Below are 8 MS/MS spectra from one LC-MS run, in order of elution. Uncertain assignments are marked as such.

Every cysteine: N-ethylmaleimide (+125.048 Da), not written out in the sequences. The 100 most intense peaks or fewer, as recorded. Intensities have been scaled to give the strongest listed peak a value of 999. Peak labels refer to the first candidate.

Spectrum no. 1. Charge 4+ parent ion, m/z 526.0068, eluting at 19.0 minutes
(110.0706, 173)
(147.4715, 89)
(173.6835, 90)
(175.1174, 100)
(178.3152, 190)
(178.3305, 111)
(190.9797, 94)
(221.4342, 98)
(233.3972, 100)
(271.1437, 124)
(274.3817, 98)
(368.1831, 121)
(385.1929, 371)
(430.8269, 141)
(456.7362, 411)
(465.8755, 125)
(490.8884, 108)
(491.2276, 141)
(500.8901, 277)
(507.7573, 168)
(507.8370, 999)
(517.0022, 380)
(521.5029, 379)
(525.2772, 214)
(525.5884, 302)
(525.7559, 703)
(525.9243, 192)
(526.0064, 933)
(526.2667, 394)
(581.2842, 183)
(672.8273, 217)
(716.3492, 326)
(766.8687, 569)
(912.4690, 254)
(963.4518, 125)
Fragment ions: y1 = 175.1174; y7 = 912.4690; y7^2+ = 456.7362; y11^2+ = 672.8273; y12^2+ = 716.3492; y13^2+ = 766.8687; b3 = 385.1929; b9^2+ = 491.2276; precursor-H2O^4+ = 521.5029; precursor^4+ = 526.0064; immonium H = 110.0706
First choice: NRNPSTSSHAHPNH(+15.99)LPYR, 30% / other, 70%

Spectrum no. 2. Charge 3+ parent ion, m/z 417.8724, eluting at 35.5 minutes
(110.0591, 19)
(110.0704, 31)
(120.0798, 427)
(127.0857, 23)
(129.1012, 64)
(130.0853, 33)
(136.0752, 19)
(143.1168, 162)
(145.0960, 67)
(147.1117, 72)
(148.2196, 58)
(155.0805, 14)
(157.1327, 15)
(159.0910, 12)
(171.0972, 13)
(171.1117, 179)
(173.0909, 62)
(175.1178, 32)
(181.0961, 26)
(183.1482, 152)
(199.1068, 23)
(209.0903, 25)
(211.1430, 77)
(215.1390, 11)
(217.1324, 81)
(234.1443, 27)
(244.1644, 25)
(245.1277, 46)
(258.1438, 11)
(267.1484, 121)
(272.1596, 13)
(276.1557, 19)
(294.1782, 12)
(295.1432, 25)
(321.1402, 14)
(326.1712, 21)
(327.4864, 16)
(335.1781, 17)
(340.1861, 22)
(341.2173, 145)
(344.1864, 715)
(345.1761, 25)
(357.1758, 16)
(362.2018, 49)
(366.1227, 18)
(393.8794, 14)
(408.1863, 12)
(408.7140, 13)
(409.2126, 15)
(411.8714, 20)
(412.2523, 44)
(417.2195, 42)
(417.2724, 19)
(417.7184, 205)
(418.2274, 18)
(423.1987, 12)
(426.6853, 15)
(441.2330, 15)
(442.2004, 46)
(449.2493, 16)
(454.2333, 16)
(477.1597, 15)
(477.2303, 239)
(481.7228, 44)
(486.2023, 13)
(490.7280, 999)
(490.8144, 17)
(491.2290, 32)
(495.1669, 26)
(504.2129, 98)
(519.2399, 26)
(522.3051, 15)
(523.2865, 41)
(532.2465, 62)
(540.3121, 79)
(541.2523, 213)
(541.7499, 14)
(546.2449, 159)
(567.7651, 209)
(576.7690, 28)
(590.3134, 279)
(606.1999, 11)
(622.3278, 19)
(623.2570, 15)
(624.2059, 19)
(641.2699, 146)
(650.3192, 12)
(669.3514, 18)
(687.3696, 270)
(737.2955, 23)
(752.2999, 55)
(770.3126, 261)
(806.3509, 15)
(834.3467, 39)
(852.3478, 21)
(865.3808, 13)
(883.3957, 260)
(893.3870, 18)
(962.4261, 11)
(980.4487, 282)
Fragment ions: y1 = 147.1117; y2 = 276.1557; y3 = 504.2129; y4 = 641.2699; y4^2+ = 321.1402; y5 = 770.3126; y6 = 883.3957; y6^2+ = 442.2004; y7 = 980.4487; y7^2+ = 490.7280; y7^3+ = 327.4864; y8^2+ = 541.2523; y9^2+ = 576.7690; b2 = 171.1117; b3 = 272.1596; y1-H2O = 129.1012; y1-NH3 = 130.0853; y2-H2O = 258.1438; y3-H2O = 486.2023; y4-H2O = 623.2570; y5-H2O = 752.2999; y6-H2O = 865.3808; y7-H2O^2+ = 481.7228; y8-H2O^2+ = 532.2465; y9-H2O^2+ = 567.7651; a2 = 143.1168; a3 = 244.1644; precursor-H2O^3+ = 411.8714; internal AT-CO = 145.0960; internal AT-H2O = 155.0805; internal AT = 173.0909; internal TP-H2O = 181.0961; internal PL-CO = 183.1482; internal TP = 199.1068; internal PL = 211.1430; internal PLE = 340.1861; internal HC = 366.1227; internal TPLE = 441.2330; internal EHC = 495.1669; internal EHCE = 624.2059; internal PLEHCE = 834.3467; immonium H = 110.0704; y7^2+ isotope = 491.2290; y8^2+ isotope = 541.7499
First choice: VATPLEHCEK, 99%
Monoisotopic mass: 1250.5965 Da | Intensity explained: 52% | Specificity: one end was not made by the enzyme

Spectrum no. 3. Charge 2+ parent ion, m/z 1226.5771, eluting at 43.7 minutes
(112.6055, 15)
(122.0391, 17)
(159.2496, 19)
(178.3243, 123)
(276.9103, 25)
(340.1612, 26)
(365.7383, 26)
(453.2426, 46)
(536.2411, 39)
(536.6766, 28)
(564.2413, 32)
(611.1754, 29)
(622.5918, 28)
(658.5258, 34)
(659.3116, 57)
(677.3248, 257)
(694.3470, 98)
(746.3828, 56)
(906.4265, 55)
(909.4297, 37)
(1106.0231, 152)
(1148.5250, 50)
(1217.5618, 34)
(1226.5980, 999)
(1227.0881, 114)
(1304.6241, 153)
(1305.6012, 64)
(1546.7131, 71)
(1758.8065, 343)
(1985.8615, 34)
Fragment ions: y8 = 746.3828; y9 = 909.4297; y13 = 1304.6241; y17 = 1546.7131; y19 = 1758.8065; y23^2+ = 1106.0231; b7 = 694.3470; b9 = 906.4265; b13 = 1148.5250; b6-NH3 = 564.2413; b7-NH3 = 677.3248; precursor-H2O^2+ = 1217.5618; internal PQN = 340.1612; internal PQNI = 453.2426
First choice: GPSPQNIPN(+0.98)GGGAPPSNYGPSSVGSR, 60% / other, 40%

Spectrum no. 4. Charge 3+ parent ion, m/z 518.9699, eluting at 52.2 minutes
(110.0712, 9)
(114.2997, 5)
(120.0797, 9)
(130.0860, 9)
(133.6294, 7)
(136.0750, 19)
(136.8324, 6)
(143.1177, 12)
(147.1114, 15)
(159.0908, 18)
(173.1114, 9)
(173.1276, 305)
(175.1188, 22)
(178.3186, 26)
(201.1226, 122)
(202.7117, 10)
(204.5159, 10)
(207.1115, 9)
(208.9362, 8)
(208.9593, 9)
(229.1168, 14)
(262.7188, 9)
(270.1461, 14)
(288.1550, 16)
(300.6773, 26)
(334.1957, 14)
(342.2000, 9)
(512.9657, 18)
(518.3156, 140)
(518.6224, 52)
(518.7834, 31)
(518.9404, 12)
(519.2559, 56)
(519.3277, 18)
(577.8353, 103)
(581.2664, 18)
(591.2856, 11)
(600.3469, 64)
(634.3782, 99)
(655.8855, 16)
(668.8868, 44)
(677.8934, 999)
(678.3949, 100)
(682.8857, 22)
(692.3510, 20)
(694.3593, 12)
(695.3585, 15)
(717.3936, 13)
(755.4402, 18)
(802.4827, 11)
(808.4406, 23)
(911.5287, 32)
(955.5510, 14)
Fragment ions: y1 = 175.1188; y5 = 600.3469; y5^2+ = 300.6773; y8 = 911.5287; y10^2+ = 577.8353; y11^2+ = 634.3782; y12^2+ = 677.8934; b2 = 201.1226; b3 = 288.1550; b9 = 955.5510; y12-H2O^2+ = 668.8868; b3-H2O = 270.1461; a2 = 173.1276; precursor-H2O^3+ = 512.9657; y12^2+ isotope = 678.3949
First choice: SLSLSRPLTPSQLR, 90%
Monoisotopic mass: 1553.8889 Da | Intensity explained: 73% | Specificity: one end was not made by the enzyme

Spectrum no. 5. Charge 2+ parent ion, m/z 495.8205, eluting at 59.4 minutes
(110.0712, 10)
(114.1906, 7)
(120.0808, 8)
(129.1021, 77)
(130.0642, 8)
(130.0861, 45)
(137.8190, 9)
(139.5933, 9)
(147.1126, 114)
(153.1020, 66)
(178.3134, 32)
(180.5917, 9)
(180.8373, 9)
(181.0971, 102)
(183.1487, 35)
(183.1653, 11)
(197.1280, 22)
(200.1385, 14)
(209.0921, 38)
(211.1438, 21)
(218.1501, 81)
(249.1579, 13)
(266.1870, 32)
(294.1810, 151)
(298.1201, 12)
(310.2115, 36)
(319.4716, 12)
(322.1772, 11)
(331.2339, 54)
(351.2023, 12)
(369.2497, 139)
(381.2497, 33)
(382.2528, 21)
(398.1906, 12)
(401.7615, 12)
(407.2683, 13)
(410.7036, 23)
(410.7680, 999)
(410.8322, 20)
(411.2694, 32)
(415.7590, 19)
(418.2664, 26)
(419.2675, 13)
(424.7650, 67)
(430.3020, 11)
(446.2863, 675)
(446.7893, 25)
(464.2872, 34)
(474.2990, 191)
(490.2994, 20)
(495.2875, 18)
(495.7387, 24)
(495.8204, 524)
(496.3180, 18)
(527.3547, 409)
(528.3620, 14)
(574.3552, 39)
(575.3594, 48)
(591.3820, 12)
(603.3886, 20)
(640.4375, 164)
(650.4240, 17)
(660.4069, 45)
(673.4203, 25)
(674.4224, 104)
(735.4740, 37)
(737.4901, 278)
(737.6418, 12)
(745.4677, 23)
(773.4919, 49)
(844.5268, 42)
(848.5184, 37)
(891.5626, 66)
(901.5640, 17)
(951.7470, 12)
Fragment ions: y1 = 147.1126; y2 = 218.1501; y3 = 331.2339; y4 = 430.3020; y5 = 527.3547; y6 = 640.4375; y7 = 737.4901; y7^2+ = 369.2497; y8^2+ = 410.7680; y9 = 891.5626; y9^2+ = 446.2863; b4 = 351.2023; b5 = 464.2872; b7 = 660.4069; b8 = 773.4919; b9 = 844.5268; y1-H2O = 129.1021; y1-NH3 = 130.0861; y2-H2O = 200.1385; y8-H2O^2+ = 401.7615; b2-H2O = 153.1020; precursor^2+ = 495.8204; internal T(-18.01)P = 181.0971; internal PL-CO = 183.1487; internal PV = 197.1280; internal PL = 211.1438; internal T(-18.01)PL = 294.1810; internal LPV = 310.2115; internal PVLA = 381.2497; internal PLPV = 407.2683; internal PLPVLA = 591.3820; y8^2+ isotope = 411.2694; y9^2+ isotope = 446.7893; precursor^2+ isotope = 496.3180; y5 isotope = 528.3620
First choice: VAT(-18.01)PLPVLAK, 85% / other, 15%
Monoisotopic mass: 989.6274 Da | Intensity explained: 80%

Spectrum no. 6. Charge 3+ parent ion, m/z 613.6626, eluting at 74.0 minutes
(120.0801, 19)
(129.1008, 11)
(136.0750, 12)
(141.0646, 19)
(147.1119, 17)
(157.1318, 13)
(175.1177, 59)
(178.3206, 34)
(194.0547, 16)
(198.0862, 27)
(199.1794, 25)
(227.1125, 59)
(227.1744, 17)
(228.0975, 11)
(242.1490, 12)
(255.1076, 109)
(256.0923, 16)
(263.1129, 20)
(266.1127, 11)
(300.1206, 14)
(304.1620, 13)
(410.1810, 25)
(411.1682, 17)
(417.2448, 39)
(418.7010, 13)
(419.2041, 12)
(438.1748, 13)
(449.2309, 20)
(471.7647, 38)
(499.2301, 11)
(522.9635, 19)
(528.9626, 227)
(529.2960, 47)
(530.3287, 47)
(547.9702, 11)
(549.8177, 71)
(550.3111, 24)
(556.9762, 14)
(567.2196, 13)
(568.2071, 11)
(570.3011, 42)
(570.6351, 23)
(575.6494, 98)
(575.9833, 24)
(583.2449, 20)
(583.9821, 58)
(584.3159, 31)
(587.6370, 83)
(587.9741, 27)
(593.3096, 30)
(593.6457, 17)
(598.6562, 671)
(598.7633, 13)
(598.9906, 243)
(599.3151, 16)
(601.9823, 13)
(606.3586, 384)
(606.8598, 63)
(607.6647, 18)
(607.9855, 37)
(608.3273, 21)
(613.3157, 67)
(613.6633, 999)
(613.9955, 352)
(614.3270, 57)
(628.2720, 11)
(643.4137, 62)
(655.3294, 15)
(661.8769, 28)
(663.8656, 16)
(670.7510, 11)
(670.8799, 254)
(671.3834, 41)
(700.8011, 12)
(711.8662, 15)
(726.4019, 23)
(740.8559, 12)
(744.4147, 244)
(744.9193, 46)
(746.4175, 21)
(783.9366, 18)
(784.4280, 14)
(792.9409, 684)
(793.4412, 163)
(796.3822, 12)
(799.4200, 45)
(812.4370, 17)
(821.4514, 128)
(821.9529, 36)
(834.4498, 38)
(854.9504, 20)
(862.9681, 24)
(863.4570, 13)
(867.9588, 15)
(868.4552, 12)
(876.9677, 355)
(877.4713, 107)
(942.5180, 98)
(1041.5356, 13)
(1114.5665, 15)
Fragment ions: y1 = 175.1177; y2 = 304.1620; y3 = 417.2448; y4 = 530.3287; y5 = 643.4137; y8 = 942.5180; y8^2+ = 471.7647; y9^2+ = 549.8177; y10^2+ = 606.3586; y11^2+ = 670.8799; y12^2+ = 744.4147; y13^2+ = 792.9409; y13^3+ = 528.9626; y14^2+ = 821.4514; y14^3+ = 547.9702; y15^2+ = 862.9681; y15^3+ = 575.6494; b2 = 198.0862; b3 = 255.1076; b5 = 499.2301; b6 = 628.2720; b8^2+ = 449.2309; b12^2+ = 655.3294; b13^2+ = 711.8662; y11-H2O^2+ = 661.8769; y13-H2O^2+ = 783.9366; y13-NH3^2+ = 784.4280; y14-H2O^2+ = 812.4370; a3 = 227.1125; precursor-H2O^3+ = 607.6647; precursor-NH3^3+ = 607.9855; precursor^3+ = 613.6633; internal T(-18.01)G = 141.0646; internal IL-CO = 199.1794; internal IL = 227.1744; internal PSD = 300.1206; immonium F = 120.0801; y13^3+ isotope = 529.2960; y15^3+ isotope = 575.9833; y10^2+ isotope = 606.8598; precursor^3+ isotope = 613.9955; precursor^3+ 2nd isotope = 614.3270; y11^2+ isotope = 671.3834; y12^2+ isotope = 744.9193; y13^2+ isotope = 793.4412; y14^2+ isotope = 821.9529
First choice: NT(-18.01)GPFELRPSDILIER, 90%
Monoisotopic mass: 1837.9686 Da | Intensity explained: 66%

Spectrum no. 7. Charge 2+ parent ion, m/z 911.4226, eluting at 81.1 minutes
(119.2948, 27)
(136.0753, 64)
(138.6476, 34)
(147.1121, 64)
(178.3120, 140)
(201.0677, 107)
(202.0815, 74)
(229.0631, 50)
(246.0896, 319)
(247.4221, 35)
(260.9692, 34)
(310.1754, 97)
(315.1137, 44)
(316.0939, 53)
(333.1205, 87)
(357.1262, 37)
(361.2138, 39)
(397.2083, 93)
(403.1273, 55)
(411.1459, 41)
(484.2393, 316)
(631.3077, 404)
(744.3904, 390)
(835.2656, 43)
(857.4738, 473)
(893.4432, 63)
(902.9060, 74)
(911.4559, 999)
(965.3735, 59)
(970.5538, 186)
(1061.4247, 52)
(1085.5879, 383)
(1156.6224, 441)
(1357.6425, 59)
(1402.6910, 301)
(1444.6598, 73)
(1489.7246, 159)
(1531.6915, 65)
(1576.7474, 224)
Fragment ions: y1 = 147.1121; y2 = 310.1754; y3 = 397.2083; y4 = 484.2393; y5 = 631.3077; y6 = 744.3904; y7 = 857.4738; y8 = 970.5538; y9 = 1085.5879; y10 = 1156.6224; internal NS = 202.0815; internal SC = 316.0939; internal SSC = 403.1273; immonium Y = 136.0753
First choice: M(+15.99)NSSCADILLFSSYK via the M+2 peak, 95%
Monoisotopic mass: 1818.8168 Da | Intensity explained: 49%

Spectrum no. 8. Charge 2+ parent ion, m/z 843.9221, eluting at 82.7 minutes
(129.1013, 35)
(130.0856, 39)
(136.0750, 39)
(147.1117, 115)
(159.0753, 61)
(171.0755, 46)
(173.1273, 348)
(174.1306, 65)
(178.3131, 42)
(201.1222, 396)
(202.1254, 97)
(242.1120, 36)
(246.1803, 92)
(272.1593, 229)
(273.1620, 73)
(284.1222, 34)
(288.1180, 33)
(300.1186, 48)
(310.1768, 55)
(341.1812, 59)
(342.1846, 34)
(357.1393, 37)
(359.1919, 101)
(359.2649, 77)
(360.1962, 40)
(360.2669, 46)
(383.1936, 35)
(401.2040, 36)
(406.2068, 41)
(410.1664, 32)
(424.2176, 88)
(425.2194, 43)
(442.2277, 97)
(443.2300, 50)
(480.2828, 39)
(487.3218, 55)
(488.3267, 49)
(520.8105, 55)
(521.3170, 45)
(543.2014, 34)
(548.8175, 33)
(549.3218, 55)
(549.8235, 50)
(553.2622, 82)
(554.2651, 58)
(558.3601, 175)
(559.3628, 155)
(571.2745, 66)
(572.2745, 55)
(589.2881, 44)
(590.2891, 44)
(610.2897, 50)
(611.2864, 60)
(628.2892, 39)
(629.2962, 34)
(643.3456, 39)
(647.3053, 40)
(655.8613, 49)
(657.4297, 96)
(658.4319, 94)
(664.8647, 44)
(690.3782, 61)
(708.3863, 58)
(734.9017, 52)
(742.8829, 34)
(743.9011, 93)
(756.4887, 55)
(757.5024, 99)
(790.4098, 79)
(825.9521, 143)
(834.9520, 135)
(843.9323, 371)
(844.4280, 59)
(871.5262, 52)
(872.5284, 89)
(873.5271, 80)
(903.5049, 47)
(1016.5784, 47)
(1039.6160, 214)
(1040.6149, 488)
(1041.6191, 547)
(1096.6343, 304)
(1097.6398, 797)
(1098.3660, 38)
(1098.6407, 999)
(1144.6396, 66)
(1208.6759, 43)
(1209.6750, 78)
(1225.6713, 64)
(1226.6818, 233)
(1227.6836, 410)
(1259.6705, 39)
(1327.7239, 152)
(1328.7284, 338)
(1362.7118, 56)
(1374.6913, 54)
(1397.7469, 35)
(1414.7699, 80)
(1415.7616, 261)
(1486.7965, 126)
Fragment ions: y1 = 147.1117; y2 = 310.1768; y4 = 480.2828; y5 = 643.3456; y6 = 790.4098; y7 = 903.5049; y8 = 1016.5784; y9 = 1144.6396; y10 = 1259.6705; y11 = 1374.6913; b5 = 543.2014; y1-H2O = 129.1013; y1-NH3 = 130.0856; y12-H2O^2+ = 742.8829; b4-H2O = 410.1664; immonium Y = 136.0750
First choice: PSQDDQLLFYGLYK, 90%
Monoisotopic mass: 1685.8301 Da | Intensity explained: 7%

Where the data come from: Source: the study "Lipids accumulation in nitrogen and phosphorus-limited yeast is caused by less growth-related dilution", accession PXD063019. Species listed for the study: Yarrowia lipolytica and Rhodotorula toruloides. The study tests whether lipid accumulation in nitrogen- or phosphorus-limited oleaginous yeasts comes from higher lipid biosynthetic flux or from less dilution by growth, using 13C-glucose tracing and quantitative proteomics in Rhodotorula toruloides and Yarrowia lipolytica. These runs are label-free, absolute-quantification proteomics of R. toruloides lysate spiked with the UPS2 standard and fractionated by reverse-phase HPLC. Recorded for this sample: strain: IFO0880; material: cells; method: label-free data-dependent acquisition, Orbitrap Fusion Lumos. Protease used: trypsin. The fragments were produced by HCD.